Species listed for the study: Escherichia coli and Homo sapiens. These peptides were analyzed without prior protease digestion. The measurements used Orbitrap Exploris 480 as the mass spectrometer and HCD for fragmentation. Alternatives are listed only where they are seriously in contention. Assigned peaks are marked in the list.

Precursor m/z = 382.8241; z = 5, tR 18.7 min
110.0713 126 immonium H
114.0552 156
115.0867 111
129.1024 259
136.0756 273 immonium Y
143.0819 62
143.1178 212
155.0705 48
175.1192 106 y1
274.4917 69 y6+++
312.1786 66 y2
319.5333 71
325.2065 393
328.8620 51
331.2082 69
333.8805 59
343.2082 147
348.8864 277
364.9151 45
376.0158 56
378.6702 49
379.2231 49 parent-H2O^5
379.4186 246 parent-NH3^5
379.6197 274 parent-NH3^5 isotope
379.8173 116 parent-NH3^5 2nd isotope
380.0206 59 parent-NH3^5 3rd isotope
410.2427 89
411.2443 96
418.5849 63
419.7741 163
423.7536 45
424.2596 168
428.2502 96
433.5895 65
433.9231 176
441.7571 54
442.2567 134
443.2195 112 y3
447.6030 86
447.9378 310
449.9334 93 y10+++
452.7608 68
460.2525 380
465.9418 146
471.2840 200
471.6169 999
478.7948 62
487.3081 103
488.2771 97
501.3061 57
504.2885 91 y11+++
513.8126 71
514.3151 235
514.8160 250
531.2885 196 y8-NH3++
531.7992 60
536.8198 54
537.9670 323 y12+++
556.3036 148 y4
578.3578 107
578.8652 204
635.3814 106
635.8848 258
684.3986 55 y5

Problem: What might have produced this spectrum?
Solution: KGLTYLREKHKIMHR (99%)

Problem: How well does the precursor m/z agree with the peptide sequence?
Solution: The calculated m/z equals 382.8239; accordingly, the error equals +0.5 ppm.

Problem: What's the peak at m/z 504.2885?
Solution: m/z 504.2885 is identified as y11+++, representing the last 11 residues (YLREKHKIMHR), charge 3+.